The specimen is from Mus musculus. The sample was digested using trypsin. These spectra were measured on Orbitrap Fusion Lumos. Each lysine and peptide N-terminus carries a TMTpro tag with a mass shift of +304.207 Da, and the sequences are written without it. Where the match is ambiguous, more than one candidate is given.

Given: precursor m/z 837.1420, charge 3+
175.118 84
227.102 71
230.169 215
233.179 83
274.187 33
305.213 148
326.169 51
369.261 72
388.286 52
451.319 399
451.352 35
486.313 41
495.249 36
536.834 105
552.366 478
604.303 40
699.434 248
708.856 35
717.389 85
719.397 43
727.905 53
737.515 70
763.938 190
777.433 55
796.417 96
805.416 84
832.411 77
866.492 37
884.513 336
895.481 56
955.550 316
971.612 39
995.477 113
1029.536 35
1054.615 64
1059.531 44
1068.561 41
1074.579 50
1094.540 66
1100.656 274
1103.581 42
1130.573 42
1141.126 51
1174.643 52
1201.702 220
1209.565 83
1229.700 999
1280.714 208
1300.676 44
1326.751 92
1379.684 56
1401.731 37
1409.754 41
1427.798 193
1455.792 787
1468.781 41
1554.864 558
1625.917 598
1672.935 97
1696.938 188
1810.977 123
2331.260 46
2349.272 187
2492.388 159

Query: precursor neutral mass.
It is 2508.404 Da, since (m/z − 1.00728) × 3 gives that value.

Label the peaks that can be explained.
{"internal-EP": 227.102, "cleaved tag": 305.213, "internal-PEV": 326.169, "b1²⁺": 369.261, "y1": 451.319, "b3²⁺": 486.313, "y2": 552.366, "y3": 699.434, "b7-H2O²⁺": 719.397, "b1": 737.515, "y5": 884.513, "y6": 955.550, "b3": 971.612, "y7": 1054.615, "b4": 1100.656, "a5": 1201.702, "b5": 1229.700, "y9": 1280.714, "b6": 1326.751, "y10": 1409.754, "a7": 1427.798, "b7": 1455.792, "b8": 1554.864, "b10": 1696.938, "b11": 1810.977}

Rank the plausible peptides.
KFSEEPEVAANFTK
Certainty: 99%

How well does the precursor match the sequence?
Taking 837.1421 as the calculated m/z, the error equals -0.2 ppm.